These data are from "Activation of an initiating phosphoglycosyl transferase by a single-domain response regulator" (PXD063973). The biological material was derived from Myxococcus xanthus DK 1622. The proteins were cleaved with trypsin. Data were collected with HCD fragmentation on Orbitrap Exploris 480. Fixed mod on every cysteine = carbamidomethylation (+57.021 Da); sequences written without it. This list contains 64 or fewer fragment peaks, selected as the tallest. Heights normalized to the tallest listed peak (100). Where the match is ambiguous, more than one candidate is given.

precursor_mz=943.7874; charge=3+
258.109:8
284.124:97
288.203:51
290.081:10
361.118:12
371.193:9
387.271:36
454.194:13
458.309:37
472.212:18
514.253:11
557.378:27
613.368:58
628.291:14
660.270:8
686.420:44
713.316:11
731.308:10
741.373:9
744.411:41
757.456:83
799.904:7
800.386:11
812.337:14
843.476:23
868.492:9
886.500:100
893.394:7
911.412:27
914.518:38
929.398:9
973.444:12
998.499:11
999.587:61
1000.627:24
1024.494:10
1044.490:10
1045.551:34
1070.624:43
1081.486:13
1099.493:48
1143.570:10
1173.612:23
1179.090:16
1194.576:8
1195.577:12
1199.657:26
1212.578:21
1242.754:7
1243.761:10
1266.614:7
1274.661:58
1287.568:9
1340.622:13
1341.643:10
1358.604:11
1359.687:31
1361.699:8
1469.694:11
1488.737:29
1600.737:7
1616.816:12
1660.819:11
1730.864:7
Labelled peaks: 258.109 is int QE, 284.124 is int PAD, 288.203 is y2, 290.081 is int EC, 361.118 is int CEA, 371.193 is int LQE, 387.271 is y3, 454.194 is b5-H2O, 458.309 is y4, 557.378 is y5, 686.420 is y6, 713.316 is b8, 757.456 is y7, 799.904 is y14-H2O 2+, 800.386 is y14-NH3 2+, 868.492 is y8-H2O, 886.500 is y8, 999.587 is y9, 1070.624 is y10, 1081.486 is b12-H2O, 1099.493 is b12, 1179.090 is y22 2+, 1194.576 is b13-H2O, 1195.577 is b13-H2O isotope, 1199.657 is y11, 1212.578 is b13, 1340.622 is b14, 1359.687 is y12, 1469.694 is b15, 1488.737 is y13
Candidate sequences:
1. STPADPGSSEAVLQECEALEAEVAVLR as its M+1 isotope (strong)
Modifications: only the fixed ones
Monoisotopic mass: 2827.3546 Da
Explained intensity: 61%
Source protein: Uncharacterized protein (MXAN_0371, Q1DFC8)
Protein positions: 18-44
Observed mass: 2828.340 Da (M+1 peak)